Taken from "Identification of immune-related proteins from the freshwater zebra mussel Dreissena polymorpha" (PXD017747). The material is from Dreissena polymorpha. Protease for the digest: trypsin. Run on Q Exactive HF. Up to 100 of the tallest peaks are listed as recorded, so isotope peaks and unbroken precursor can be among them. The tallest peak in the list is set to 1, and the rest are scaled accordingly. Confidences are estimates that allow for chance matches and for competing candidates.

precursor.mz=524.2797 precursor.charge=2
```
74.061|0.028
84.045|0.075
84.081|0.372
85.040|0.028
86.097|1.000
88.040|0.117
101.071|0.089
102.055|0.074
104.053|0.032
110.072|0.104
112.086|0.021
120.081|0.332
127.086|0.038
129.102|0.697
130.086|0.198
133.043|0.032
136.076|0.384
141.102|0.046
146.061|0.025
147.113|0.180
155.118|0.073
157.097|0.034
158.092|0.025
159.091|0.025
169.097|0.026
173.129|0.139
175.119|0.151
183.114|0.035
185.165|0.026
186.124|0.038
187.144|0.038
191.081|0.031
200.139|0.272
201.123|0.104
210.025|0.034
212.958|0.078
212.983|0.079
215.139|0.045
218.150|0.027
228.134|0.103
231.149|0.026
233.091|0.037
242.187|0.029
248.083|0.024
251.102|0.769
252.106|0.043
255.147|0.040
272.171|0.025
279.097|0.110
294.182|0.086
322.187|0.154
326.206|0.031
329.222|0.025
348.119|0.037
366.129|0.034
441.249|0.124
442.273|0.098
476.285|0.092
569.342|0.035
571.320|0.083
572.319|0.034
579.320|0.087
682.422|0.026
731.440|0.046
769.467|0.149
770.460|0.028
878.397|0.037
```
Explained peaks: y1+ +K (147.113); y2+ +F (294.182); y3+ +F (441.249); y4+ +K (569.342); y5+ +L (682.422); y6+ +S (769.467); b2+ +DY (279.097); b3+ +S (366.129); y1-H2O+ (129.102); y1-NH3+ (130.086); b3-H2O+ (348.119); a1+ (88.040); a2+ (251.102); internal-SL-CO (173.129); internal-SL-H2O (183.114); internal-SL (201.123); internal-LK (242.187); internal-SLKF (476.285); immonium K-NH3 (84.081); immonium L/I (86.097); immonium F (120.081); immonium Y (136.076); a2+ iso1 (252.106)
Likeliest peptide: DYSLKFFK
Confidence in the match: firm, 99%
Mods: none | Chemical formula: C52H74N10O13 | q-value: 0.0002 | From protein: Fibrinogen C-terminal domain-containing protein (DPMN_067195, A0A9D4BSM4) | Protein positions: 108-115 | Organism: Dreissena polymorpha | Order not shown by the fragments: D1-Y2